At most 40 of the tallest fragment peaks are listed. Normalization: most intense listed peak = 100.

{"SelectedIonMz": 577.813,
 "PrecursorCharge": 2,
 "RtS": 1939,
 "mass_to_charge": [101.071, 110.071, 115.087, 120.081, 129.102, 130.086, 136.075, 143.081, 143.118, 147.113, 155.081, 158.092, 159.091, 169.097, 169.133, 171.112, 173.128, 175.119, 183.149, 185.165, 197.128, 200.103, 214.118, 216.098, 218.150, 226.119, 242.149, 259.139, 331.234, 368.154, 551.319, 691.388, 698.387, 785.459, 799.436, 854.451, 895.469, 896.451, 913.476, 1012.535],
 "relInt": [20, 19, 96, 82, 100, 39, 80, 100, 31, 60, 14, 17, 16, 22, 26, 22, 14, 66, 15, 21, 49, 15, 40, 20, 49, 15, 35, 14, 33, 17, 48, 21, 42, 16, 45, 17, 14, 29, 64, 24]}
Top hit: AAVNTFGYIAK [firm]
Modified residues: none
Intensity explained: 70%
Precursor neutral mass: 1153.611 Da
Annotation:
147.113,y(1)+
218.150,y(2)+
331.234,y(3)+
551.319,y(5)+
698.387,y(6)+
799.436,y(7)+
913.476,y(8)+
143.081,b(2)+
242.149,b(3)+
129.102,y(1)-H2O+
130.086,y(1)-NH3+
895.469,y(8)-H2O+
896.451,y(8)-NH3+
115.087,a(2)+
143.118,internal AV-CO
171.112,internal AV
214.118,internal VN
216.098,internal NT
120.081,imm(F)
136.075,imm(Y)

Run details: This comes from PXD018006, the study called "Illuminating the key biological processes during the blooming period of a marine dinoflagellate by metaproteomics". Origin (species): Prorocentrum donghaiense. Experimental condition: material: cells (field phytoplankton); setting: coastal sea, dinoflagellate bloom area; extract: tryptic peptides, high-pH reversed-phase fraction. Protein digestion was performed with trypsin. Measured on Q Exactive HF (HCD).